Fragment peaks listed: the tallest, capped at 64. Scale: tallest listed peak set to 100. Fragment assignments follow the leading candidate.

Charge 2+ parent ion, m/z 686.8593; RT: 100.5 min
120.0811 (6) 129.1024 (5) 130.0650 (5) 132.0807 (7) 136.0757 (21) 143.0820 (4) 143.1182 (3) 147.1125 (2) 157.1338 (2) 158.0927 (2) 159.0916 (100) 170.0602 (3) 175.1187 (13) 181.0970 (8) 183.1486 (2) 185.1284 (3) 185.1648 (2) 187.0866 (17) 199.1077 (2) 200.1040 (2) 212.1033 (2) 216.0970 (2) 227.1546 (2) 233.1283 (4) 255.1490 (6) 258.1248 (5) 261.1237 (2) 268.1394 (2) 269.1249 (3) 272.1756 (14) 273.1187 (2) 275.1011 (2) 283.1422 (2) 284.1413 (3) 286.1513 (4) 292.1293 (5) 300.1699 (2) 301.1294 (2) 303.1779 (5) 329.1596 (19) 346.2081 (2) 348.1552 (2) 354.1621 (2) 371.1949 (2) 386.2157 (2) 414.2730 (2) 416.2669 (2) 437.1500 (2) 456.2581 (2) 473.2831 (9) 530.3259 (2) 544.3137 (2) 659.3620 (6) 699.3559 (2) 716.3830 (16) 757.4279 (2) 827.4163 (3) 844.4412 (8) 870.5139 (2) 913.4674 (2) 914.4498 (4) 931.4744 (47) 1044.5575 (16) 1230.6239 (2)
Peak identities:
175.1187,y1 +R
303.1779,y2 +Q
473.2831,y4 +GI
659.3620,y5 +W
716.3830,y6 +G
844.4412,y7 +Q
931.4744,y8 +S
1044.5575,y9 +I
143.0820,b2 +AA
329.1596,b3 +W
158.0927,y1-17
286.1513,y2-17
456.2581,y4-17
699.3559,y6-17
827.4163,y7-17
913.4674,y8-18
914.4498,y8-17
216.0970,internal-SQ
258.1248,internal-AW
272.1756,internal-WI-28
273.1187,internal-SQG
300.1699,internal-WI
301.1294,internal-GWG
159.0916,immonium W
Best candidate: AAWISQGWGIQR
Confidence: confident, 99%
Elemental formula: C63H93N19O16 | Mass error: -0.5 ppm | Share of listed intensity explained: 66% | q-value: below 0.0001 | Protein: Dimethyl sulfoxide reductase chain A (dmsA, B4EZ02) | Protein positions: 375-386 | Protein's organism: Proteus mirabilis

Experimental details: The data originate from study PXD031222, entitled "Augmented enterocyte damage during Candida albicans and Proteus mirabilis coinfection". Species in the dataset: Candida albicans and Proteus mirabilis HI4320. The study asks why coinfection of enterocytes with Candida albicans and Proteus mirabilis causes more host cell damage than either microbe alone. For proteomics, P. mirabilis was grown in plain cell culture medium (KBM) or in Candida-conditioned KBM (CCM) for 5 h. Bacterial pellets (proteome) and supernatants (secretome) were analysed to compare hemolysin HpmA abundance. The sample: strain: HI4320; medium: KBM cell culture medium; treatment: none (unconditioned medium); time: 5 h. The protease here was trypsin. Data were collected on Q Exactive HF.